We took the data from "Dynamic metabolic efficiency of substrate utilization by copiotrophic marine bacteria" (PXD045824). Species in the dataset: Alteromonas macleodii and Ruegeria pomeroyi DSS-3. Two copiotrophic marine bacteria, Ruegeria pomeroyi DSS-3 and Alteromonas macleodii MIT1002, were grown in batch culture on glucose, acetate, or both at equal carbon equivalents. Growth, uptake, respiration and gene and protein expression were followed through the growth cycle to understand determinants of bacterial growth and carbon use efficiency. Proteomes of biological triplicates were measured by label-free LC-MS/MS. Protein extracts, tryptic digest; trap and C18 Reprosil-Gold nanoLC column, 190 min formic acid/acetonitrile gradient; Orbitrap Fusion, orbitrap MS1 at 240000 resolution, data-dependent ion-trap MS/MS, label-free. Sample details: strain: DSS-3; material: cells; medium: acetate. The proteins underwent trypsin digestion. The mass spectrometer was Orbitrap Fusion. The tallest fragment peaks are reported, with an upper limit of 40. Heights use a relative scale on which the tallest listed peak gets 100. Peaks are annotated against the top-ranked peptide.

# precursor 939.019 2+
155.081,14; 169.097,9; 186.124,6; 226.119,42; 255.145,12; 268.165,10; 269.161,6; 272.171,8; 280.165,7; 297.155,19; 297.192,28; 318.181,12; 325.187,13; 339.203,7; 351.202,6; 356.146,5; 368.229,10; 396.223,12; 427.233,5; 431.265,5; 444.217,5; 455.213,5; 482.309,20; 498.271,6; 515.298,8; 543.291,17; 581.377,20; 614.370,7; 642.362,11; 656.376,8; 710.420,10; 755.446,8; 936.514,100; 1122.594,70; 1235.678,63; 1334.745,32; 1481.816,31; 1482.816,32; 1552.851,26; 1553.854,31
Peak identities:
| m/z | ion |
|---|---|
| 272.171 | y(2)+ |
| 482.309 | y(4)+ |
| 581.377 | y(5)+ |
| 710.420 | y(6)+ |
| 936.514 | y(8)+ |
| 1122.594 | y(9)+ |
| 1235.678 | y(10)+ |
| 1334.745 | y(11)+ |
| 1481.816 | y(12)+ |
| 1552.851 | y(13)+ |
| 155.081 | b(2)+ |
| 226.119 | b(3)+ |
| 325.187 | b(4)+ |
| 396.223 | b(5)+ |
| 543.291 | b(6)+ |
| 642.362 | b(7)+ |
| 755.446 | b(8)+ |
| 255.145 | y(2)-NH3+ |
| 368.229 | y(3)-NH3+ |
| 297.192 | a(4)+ |
| 515.298 | a(6)+ |
| 614.370 | a(7)+ |
| 169.097 | int PA |
| 268.165 | int PAV |
| 318.181 | int VAF |
| 339.203 | int PAVA |
| 356.146 | int PEE |
| 431.265 | int AFVL |
| 455.213 | int PEEV |
| 1482.816 | y(12)+ iso1 |
| 1553.854 | y(13)+ iso1 |
Candidate: GPAVAFVLWPEEVPLPR
Assignment confidence: 99%
Molecular formula: C91H137N21O22
Monoisotopic mass: 1876.0247 Da
Matched intensity: 91%
Bonds covered: 12 of 16
Neutral mass: 1876.023 Da
Order taken from the database: G1-P2, P10-E11, P14-L15, P16-R17